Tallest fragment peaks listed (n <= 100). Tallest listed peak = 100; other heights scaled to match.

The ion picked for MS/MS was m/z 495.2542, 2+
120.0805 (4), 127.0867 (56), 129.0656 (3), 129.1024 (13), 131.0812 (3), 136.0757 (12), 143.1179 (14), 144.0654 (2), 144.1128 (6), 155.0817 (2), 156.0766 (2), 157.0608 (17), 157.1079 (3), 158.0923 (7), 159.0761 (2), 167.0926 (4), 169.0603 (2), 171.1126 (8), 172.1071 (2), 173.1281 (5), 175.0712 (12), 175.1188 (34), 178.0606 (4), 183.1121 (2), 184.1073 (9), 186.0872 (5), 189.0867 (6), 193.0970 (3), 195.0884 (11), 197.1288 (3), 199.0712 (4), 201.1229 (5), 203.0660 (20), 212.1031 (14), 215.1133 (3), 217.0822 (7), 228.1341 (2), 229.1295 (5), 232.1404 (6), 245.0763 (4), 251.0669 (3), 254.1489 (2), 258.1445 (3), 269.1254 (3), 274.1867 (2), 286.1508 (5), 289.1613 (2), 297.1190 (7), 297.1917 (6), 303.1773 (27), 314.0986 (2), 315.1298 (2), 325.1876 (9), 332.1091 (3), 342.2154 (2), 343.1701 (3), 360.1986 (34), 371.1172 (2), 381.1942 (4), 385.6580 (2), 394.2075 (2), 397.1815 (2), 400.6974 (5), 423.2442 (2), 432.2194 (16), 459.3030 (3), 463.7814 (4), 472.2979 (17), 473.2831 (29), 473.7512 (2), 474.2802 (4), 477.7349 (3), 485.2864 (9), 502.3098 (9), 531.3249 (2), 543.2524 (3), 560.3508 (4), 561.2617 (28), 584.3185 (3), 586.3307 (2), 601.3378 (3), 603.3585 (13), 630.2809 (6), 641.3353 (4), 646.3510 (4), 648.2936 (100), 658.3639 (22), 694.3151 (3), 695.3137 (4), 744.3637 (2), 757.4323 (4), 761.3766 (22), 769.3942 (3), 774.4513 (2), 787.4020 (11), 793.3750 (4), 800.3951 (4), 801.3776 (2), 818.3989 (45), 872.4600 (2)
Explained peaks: 143.1179 [internal GL-CO]; 144.1128 [a1]; 157.1079 [y1-H2O]; 158.0923 [y1-NH3]; 171.1126 [internal GL]; 173.1281 [internal LS-CO]; 175.1188 [y1]; 183.1121 [internal LS-H2O]; 189.0867 [internal SE-CO]; 199.0712 [internal SE-H2O]; 201.1229 [internal LS]; 212.1031 [b2-NH3]; 217.0822 [internal SE]; 229.1295 [b2]; 258.1445 [internal GLS]; 286.1508 [y2-NH3]; 303.1773 [y2]; 325.1876 [b3-NH3]; 342.2154 [b3]; 381.1942 [y6(2+)]; 400.6974 [y7-H2O(2+)]; 432.2194 [y3]; 543.2524 [y4-H2O]; 561.2617 [y4]; 630.2809 [y5-H2O]; 648.2936 [y5]; 761.3766 [y6]; 800.3951 [y7-H2O]; 801.3776 [y7-NH3]; 818.3989 [y7]
Ranking:
1. K(carb)GLSEEQR | 0.70
2. (carb)-KGLSEEQR | 0.20
Neutral mass: 988.494 Da

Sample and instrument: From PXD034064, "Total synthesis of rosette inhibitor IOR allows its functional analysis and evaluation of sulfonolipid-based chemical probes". Digest: trypsin.